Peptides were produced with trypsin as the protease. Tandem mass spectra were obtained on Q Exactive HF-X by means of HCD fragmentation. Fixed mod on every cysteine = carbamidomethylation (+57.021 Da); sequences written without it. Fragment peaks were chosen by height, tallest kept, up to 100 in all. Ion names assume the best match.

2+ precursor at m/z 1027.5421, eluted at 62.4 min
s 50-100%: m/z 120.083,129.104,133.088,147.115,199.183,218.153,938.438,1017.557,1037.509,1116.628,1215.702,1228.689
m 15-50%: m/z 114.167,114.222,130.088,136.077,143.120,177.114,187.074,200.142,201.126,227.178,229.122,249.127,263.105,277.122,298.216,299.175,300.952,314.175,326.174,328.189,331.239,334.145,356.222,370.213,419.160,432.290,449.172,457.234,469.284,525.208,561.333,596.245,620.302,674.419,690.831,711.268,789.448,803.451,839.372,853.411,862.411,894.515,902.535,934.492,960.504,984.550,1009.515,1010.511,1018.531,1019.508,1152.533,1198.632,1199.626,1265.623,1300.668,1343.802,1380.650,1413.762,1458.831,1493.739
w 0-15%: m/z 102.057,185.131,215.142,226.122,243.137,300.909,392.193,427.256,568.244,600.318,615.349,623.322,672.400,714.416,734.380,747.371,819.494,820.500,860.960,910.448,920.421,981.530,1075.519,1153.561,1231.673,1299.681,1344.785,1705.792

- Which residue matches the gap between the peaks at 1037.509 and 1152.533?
  The peaks are 115.024 apart, matching aspartate (D) with residue mass 115.027.

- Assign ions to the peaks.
  Imm-E 102.057
Imm-F 120.083
y1-18 129.104
y1-17 130.088
y1 147.115
int(IA) 185.131
b2 187.074
y2-18 200.142
y2-17 201.126
int(TI) 215.142
y2 218.153
int(DL) 229.122
int(LE) 243.137
int(EF-28) 249.127
int(FD) 263.105
int(EF) 277.122
int(VVD) 314.175
int(VDL) 328.189
y3 331.239
b3 334.145
y4 432.290
b4 449.172
int(DLDL) 457.234
int(FDFD) 525.208
y5 561.333
a5 568.244
b5 596.245
y12(2+) 672.400
y6 674.419
b12(2+) 690.831
b6 711.268
b13(2+) 747.371
y7 789.448
y14(2+) 803.451
b7 839.372
b15-18(2+) 853.411
y15(2+) 860.960
b15(2+) 862.411
y8 902.535
b16-17(2+) 910.448
b8-18 920.421
y16(2+) 934.492
b8 938.438
a9 1009.515
y9 1017.557
precursor-18(2+) 1018.531
b9-18 1019.508
b9 1037.509
y10 1116.628
b10 1152.533
y11 1215.702
b11 1265.623
y12 1343.802
b12 1380.650
y13 1458.831
b13 1493.739

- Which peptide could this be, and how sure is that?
  GEFDFDKVVDLDLETIAK - 90%